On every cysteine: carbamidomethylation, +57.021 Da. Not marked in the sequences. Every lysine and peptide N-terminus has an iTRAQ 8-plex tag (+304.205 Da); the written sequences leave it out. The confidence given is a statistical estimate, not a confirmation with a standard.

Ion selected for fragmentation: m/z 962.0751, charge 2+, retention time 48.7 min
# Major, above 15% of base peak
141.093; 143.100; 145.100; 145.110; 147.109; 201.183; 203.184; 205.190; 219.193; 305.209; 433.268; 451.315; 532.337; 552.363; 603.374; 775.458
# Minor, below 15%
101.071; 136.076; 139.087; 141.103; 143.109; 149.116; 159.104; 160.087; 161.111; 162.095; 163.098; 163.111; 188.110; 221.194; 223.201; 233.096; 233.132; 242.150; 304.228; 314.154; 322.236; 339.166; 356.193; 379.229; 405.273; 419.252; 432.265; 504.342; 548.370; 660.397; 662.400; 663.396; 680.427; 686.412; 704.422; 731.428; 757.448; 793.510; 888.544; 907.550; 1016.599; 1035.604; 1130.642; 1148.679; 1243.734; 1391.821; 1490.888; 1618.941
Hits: {"QVATALQNLQTK": "99%"}
Elemental formula: C70[13C]14H147N23[15N]2O25
Theoretical neutral mass: 1922.1410 Da
Intensity explained: 51%
Bond coverage: 11 of 11
From protein: Vinculin (VCL, P18206)
Location: 465-476
Protein's organism: Homo sapiens
Neutral mass: 1922.136 Da
Residues whose order the peaks leave open: none
Explained peaks: 451.315 y_1; 552.363 y_2; 680.427 y_3; 793.510 y_4; 907.550 y_5; 1035.604 y_6; 1148.679 y_7; 1391.821 y_10; 1490.888 y_11; 433.268 b_1; 532.337 b_2; 603.374 b_3; 704.422 b_4; 775.458 b_5; 888.544 b_6; 1016.599 b_7; 1130.642 b_8; 1243.734 b_9; 663.396 y_3-NH3; 686.412 b_4-H2O; 757.448 b_5-H2O; 405.273 a_1; 504.342 a_2; 242.150 int(LQ); 356.193 int(LQN); 101.071 Imm-Q; 305.209 cleaved tag

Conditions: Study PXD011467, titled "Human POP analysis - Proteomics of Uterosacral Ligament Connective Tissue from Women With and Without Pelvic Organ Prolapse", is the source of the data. The biological material was derived from Homo sapiens. Tissue ground in liquid nitrogen, extracted in SDS/DTT/Tris buffer at 95 °C with sonication, tryptic digestion, iTRAQ labelling, LC-MS/MS on a Q Exactive. Conditions of this sample: material: uterosacral ligament connective tissue. The peptides result from digestion with trypsin. The instrument in this experiment was Q Exactive.